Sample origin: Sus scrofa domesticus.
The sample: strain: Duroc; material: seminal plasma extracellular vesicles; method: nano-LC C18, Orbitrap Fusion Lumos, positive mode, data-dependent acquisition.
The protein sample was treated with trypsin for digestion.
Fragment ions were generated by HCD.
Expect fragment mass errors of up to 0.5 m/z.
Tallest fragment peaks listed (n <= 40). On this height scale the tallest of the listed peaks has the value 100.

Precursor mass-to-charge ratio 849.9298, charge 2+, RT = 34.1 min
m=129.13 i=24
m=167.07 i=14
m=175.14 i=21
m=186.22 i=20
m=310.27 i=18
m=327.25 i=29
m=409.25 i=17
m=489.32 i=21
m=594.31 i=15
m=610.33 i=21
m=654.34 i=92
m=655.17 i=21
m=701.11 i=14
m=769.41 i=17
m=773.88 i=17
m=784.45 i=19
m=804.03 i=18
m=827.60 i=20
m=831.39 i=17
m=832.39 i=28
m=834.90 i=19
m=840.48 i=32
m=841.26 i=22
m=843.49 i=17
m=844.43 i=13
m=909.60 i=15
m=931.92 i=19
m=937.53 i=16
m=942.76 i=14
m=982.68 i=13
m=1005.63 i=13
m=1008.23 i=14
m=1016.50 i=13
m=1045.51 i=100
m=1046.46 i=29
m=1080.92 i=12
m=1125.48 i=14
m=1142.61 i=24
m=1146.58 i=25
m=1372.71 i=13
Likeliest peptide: GIRVMPEFDTPGHSR
Confidence: 99%
Molecular formula: C73H115N23O22S | Mass error: +8.4 ppm | Intensity explained: 50% | Cleavages seen: 7 of 14 | Species: Sus scrofa | Precursor neutral mass: 1697.845 Da
What each peak is: [(1045.51, "y9"), (654.34, "y6"), (840.48, "precursor-H2O++"), (1046.46, "y9 isotope"), (327.25, "b3"), (1146.58, "b10"), (1142.61, "y10"), (655.17, "y6 isotope"), (175.14, "y1"), (310.27, "b3-NH3"), (769.41, "y7"), (409.25, "b4-NH3"), (1125.48, "y10-NH3"), (1372.71, "y12")]